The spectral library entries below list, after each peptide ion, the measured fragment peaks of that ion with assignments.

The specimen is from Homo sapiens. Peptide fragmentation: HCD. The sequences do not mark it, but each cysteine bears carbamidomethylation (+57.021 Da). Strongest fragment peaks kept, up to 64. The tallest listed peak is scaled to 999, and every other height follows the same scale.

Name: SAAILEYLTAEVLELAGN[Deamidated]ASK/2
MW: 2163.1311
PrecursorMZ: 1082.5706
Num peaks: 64
157.133 68
159.077 214 b2
185.093 75
230.114 733 b3
234.145 188 y2
243.134 129 int(LE)
298.176 76
305.182 238 y3
315.203 283 a4
325.187 169 b4-H2O
343.198 559 b4
356.220 82 int(ILE)
359.156 62
406.197 103 int(LEY)
420.210 223 y4
428.287 83 a5
438.272 124 b5-H2O
454.230 126
456.282 174 b5
472.240 201
477.231 578 y5
548.268 483 y6
557.332 65 a6
567.314 213 b6-H2O
585.326 253 b6
617.292 95
635.302 169
643.331 79
661.353 440 y7
677.353 61
703.373 72
720.394 78 a7
730.377 158 b7-H2O
739.397 60
748.387 299 b7
756.417 90
772.388 91 y8-H2O
790.395 408 y8
820.412 59
827.440 64
843.464 83 b8-H2O
861.472 116 b8
902.461 96
903.478 452 y9
919.474 103
944.510 92 b9-H2O
962.516 81 b9
1002.548 355 y10
1015.549 118 b10-H2O
1033.564 60 b10
1113.583 81 y11-H2O
1131.590 506 y11
1161.609 63
1162.601 102 b11
1202.628 627 y12
1285.672 102 y13-H2O
1303.675 999 y13
1398.744 59 y14-H2O
1416.761 644 y14
1561.802 65 y15-H2O
1579.823 547 y15
1690.866 108 y16-H2O
1708.869 409 y16
1821.950 283 y17
Certainty: 0.99

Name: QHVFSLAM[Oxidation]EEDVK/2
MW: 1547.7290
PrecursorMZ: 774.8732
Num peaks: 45
110.072 85 imm(H)
113.329 24
124.687 25
129.102 192 y1-H2O
129.294 27
130.086 62 y1-NH3
147.112 112 y1
164.123 30
173.585 33
175.118 49
187.107 44
220.119 73
221.103 266
246.181 262 y2
248.114 358 b2-H2O
249.098 999 b2-NH3
265.125 36
266.124 394 b2
347.183 68 b3-H2O
348.165 415 b3-NH3
360.200 58
361.208 78 y3
365.193 267 b3
378.160 45
399.988 50
480.247 51
490.251 78 y4
495.234 191 b4-NH3
564.253 205
726.423 95
733.865 350
756.402 91
763.724 59
765.866 583 parent-H2O++
837.365 282 y7
973.473 102
1037.488 348 y9
1038.476 70
1120.547 348 y10-CH4SO
1184.547 594 y10
1219.624 109 y11-CH4SO
1227.232 68
1283.625 298 y11
1285.567 182
1422.022 59
Certainty: 0.99

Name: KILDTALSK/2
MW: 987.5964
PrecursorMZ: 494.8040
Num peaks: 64
110.071 154
111.914 15
115.087 16
120.081 26
129.102 999 y1-H2O
130.086 81 y1-NH3
136.075 17
143.117 56
147.112 92 y1
159.113 23
169.133 103
171.113 23
173.092 23 int(TA)
175.118 60
187.145 55
197.127 27
197.164 236
199.107 20
199.180 17
208.060 70
216.133 59 y2-H2O
223.154 57
224.175 59 b2-H2O
225.100 17
225.159 77 b2-NH3
226.118 17
234.144 224 y2
235.119 59
242.186 64 b2
251.149 78
253.091 28
268.164 31
269.964 19
270.108 30 int(DTA-H2O)
286.175 19 b5++
288.119 20 int(DTA)
309.143 25
327.271 16 a3
337.259 21 b3-H2O
342.202 17 int(ILD)
347.229 104 y3
362.180 32
373.206 32 int(TALS)
383.192 73
401.202 111 int(LDTA)
418.265 22 y4
452.211 19
486.288 109 parent-NH3++
502.770 24
514.287 87
519.311 235 y5
583.306 28
587.297 19
625.336 21
627.368 24
634.337 140 y6
644.342 17
721.394 55
729.412 33 y7-H2O
747.422 504 y7
755.455 19 b7
774.399 20
842.494 27 b8
860.503 179 y8
Certainty: 0.99